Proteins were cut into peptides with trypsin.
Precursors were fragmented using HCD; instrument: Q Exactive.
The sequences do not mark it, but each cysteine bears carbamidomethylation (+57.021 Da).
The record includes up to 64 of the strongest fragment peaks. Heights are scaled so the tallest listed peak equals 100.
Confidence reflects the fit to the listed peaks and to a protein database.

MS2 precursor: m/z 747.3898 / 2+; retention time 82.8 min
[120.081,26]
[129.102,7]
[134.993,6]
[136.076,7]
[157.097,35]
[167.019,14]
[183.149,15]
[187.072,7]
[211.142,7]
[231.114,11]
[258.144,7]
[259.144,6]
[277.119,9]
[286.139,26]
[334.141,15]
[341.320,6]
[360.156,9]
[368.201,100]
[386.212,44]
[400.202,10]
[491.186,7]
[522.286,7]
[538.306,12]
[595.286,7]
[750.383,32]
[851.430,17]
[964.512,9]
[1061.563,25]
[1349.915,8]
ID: VGEFPITPDFMLK
Match confidence: 99%
Calculated monoisotopic mass: 1492.7636 Da
Error: +1.0 ppm
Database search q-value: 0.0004
Order taken from the database: V1-G2, P8-D9, F10-K13
Fragment ions:
m/z 120.08: immonium F
m/z 129.10: a2
m/z 157.10: b2
m/z 183.15: internal PI-CO
m/z 187.07: internal GE
m/z 211.14: internal PI
m/z 258.14: a3
m/z 277.12: internal EF
m/z 286.14: b3
m/z 334.14: internal GEF
m/z 360.16: internal PDF
m/z 522.29: y9-H2O²⁺
m/z 538.31: y4
m/z 750.38: y6
m/z 851.43: y7
m/z 964.51: y8
m/z 1061.56: y9